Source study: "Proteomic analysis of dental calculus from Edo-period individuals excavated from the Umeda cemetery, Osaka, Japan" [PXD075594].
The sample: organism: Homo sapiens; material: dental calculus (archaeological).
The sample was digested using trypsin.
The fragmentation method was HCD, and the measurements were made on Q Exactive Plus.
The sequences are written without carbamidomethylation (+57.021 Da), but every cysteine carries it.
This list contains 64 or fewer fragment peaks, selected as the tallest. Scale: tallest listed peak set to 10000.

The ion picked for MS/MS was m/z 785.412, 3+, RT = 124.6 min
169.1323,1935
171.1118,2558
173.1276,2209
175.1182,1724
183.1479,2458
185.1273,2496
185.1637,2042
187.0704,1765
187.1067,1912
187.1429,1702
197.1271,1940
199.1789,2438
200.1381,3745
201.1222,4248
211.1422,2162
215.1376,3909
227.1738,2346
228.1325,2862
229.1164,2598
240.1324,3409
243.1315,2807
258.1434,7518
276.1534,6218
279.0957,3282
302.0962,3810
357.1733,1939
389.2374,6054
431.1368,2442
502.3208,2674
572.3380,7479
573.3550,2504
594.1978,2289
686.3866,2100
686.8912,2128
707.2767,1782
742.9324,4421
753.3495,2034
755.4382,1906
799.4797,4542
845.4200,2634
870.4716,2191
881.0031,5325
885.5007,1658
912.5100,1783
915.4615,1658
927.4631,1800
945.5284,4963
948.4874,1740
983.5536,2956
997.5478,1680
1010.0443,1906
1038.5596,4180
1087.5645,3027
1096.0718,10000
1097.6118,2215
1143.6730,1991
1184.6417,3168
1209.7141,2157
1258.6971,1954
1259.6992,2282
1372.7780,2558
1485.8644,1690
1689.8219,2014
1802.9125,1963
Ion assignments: y2 +EK = 276.1534, y3 +I = 389.2374, y4 +I = 502.3208, y5 +A = 573.3550, y10 = 1143.6730, y10++ = 572.3380, y11 +N[+0.9840] = 1258.6971, y12++ +L = 686.3866, y13++ +L = 742.9324, y14++ +L = 799.4797, y15++ +Y = 881.0031, y16++ +E = 945.5284, y17++ +E = 1010.0443, y18++ +G = 1038.5596, y19++ +D = 1096.0718, b2 +YD = 279.0957, b5 +GEE = 594.1978, y2-H2O = 258.1434, y19-NH3++ = 1087.5645, int LA = 185.1273, int GE = 187.0704, int LL-CO = 199.1789, int LN[+0.9840]-CO = 201.1222, int IE-CO = 215.1376, int LL = 227.1738, int LN[+0.9840] = 229.1164, int IE = 243.1315, int DGE = 302.0962, int DGEE = 431.1368, y12++ iso1 = 686.8912, y11 iso1 = 1259.6992
Assignment: YDGEEYLLLN[+0.9840]SRDVLAIIEK
Conf.: 99%
PTMs: deamidation on N10
Molecular formula: C106H168N24O36
Calculated mass: 2353.2053 Da
Share of listed intensity explained: 62%
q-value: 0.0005
Measured neutral mass: 2353.214 Da
Order not shown by the fragments: S11-L15, E19-K20